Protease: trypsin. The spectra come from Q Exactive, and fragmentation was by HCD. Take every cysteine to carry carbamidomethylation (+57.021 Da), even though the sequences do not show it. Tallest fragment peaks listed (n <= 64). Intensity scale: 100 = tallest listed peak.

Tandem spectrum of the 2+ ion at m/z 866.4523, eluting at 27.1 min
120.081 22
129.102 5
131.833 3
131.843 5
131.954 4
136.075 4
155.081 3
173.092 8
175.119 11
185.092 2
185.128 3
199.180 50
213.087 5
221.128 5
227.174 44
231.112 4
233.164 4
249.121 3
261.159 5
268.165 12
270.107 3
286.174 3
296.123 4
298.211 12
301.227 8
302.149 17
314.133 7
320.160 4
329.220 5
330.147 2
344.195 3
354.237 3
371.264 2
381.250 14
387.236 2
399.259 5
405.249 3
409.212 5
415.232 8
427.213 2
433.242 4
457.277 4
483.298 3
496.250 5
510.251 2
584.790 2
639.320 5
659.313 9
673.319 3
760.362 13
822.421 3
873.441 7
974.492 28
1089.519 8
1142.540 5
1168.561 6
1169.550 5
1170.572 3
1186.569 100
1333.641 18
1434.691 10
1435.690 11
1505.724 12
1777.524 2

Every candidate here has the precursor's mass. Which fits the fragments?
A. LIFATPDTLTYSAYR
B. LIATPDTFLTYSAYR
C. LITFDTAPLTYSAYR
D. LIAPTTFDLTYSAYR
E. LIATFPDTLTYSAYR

E: LIATFPDTLTYSAYR.

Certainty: 0.99
Peaks accounted for: 120.081 = immonium F, 136.075 = immonium Y, 155.081 = internal AT-H2O, 173.092 = internal AT, 175.119 = y1, 185.092 = internal PD-CO, 185.128 = internal IA, 199.180 = a2, 213.087 = internal PD, 221.128 = internal TF-CO, 227.174 = b2, 231.112 = internal TF-H2O, 249.121 = internal TF, 268.165 = internal IAT-H2O, 286.174 = internal IAT, 296.123 = internal PDT-H2O, 298.211 = b3, 302.149 = internal ATF-H2O, 314.133 = internal PDT, 320.160 = internal ATF, 371.264 = a4, 381.250 = b4-H2O, 399.259 = b4, 433.242 = internal IATF, 496.250 = y4, 584.790 = y10-H2O^2+, 659.313 = y5, 760.362 = y6, 873.441 = y7, 974.492 = y8, 1089.519 = y9, 1168.561 = y10-H2O, 1169.550 = y10-NH3, 1186.569 = y10, 1333.641 = y11, 1434.691 = y12, 1435.690 = y12 isotope, 1505.724 = y13